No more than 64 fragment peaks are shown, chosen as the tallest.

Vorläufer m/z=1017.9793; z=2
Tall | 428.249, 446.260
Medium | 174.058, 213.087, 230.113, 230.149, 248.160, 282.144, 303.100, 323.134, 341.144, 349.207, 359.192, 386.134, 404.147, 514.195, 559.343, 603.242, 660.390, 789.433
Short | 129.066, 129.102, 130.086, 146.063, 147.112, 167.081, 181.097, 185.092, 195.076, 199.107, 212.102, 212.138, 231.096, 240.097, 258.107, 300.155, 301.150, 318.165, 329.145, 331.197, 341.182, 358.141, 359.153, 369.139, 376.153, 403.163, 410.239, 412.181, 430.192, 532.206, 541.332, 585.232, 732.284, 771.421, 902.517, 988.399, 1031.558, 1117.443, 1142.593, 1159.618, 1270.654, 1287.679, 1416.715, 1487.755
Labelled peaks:
y1 +K	147.112
y2 +T	248.160
y3 +T	349.207
y4 +P	446.260
y5 +L	559.343
y6 +T	660.390
y7 +E	789.433
y8 +L	902.517
y9 +E	1031.558
y10 +Q	1159.618
y11 +Q	1287.679
y12 +E	1416.715
y13 +A	1487.755
y1-H2O	129.102
y1-NH3	130.086
y2-H2O	230.149
y3-H2O	331.197
y4-H2O	428.249
y5-H2O	541.332
y7-H2O	771.421
y10-NH3	1142.593
y11-NH3	1270.654
int. PT-H2O	181.097
int. PT	199.107
int. TQ-H2O	212.102
int. ET-H2O	213.087
int. TQ	230.113
int. ET	231.096
int. EQ-H2O	240.097
int. EQ	258.107
int. PTT-H2O	282.144
int. PTT	300.155
int. TQA	301.150
int. QAE	329.145
int. ETQ-H2O	341.144
int. ETQ	359.153
int. ETQA	430.192
Assignment: [Acetyl]-M[Oxidation]ETQAEQQELETLPTTK
Match confidence: 99%
Modifications: acetylation on the N-terminus and oxidation on M1
Monoisotopic mass: 2033.9463 Da
Error: -1.1 ppm
Explained intensity: 68%
Bond coverage: 13 of 16
Observed mass: 2033.944 Da
Residues whose order the peaks leave open: M1-Q4

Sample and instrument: Organism: Homo sapiens. Digestion was done with trypsin. Ions fragmented via HCD.